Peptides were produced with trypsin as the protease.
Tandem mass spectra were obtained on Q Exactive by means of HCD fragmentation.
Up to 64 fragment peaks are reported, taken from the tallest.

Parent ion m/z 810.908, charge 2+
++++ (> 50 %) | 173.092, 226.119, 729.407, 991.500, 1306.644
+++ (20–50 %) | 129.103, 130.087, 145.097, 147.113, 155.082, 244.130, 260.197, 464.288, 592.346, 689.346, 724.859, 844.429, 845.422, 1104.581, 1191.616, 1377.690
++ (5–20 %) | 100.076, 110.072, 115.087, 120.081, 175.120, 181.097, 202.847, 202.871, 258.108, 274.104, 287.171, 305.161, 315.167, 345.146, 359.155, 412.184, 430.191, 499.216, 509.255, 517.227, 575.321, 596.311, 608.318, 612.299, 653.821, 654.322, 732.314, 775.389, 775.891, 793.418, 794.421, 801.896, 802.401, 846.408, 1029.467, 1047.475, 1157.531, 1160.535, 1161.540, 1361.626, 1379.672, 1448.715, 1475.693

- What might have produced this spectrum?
  ATAADSLFDHQGFLK (near certain)

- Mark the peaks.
    226.12 b3-H2O
  991.50 y8
  1306.64 y11
  729.41 y6
  173.09 b2
  155.08 b2-H2O
  1191.62 y10
  147.11 y1
  844.43 y7
  244.13 b3
  145.10 a2
  1104.58 y9
  1377.69 y12
  464.29 y4
  724.86 y13^2
  689.35 y12^2
  130.09 y1-NH3
  129.10 y1-H2O
  260.20 y2
  592.35 y5
  258.11 int. AAD
  315.17 b4
  802.40 prec-NH3^2
  1448.72 y13
  120.08 imm(F)
  596.31 y10^2
  654.32 y11^2+i
  430.19 b5
  801.90 prec-H2O^2
  653.82 y11^2
  775.89 y14^2+i
  1361.63 b13
  517.23 b6
  359.16 int. TAAD
  612.30 b7-H2O
  110.07 imm(H)
  287.17 a4
  775.39 y14^2
  499.22 b6-H2O
  412.18 b5-H2O
  575.32 y5-NH3
  274.10 int. ADS
  1029.47 b10
  1157.53 b11

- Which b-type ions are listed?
  b2, b3, b4, b5, b6, b10, b11 and b13.